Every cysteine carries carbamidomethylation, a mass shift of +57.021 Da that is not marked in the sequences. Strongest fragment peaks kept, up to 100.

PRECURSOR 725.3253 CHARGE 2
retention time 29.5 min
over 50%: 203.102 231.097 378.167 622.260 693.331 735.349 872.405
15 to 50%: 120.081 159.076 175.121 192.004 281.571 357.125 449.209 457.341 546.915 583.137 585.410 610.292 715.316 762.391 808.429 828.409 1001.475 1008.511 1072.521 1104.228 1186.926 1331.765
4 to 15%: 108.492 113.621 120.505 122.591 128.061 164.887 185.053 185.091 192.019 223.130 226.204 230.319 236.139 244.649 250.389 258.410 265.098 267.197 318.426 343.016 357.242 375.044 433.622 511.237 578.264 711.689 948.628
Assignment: TEFAEHLGEM[Oxidation]NR (confidence 99%)
Mods: oxidation on M10; Calculated monoisotopic mass: 1448.6354 Da; Bond coverage: 7 of 11; Protein match: Nesprin-2 (SYNE2, Q8WXH0); Stretches of unproven order: T1-E2, G8-N11
Explained peaks: 175.12 y1 | 622.26 y5 | 735.35 y6 | 872.41 y7 | 610.29 y10++ | 231.10 b2 | 378.17 b3 | 449.21 b4 | 715.32 b6 | 203.10 a2 | 693.33 precursor-CH4SO++ | 120.08 imm F

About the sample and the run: Source organism: Homo sapiens. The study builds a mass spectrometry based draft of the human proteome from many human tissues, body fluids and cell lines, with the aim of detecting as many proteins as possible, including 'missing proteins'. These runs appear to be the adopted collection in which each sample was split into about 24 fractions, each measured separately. The enzyme used for digestion was trypsin. Fragmentation technique: HCD.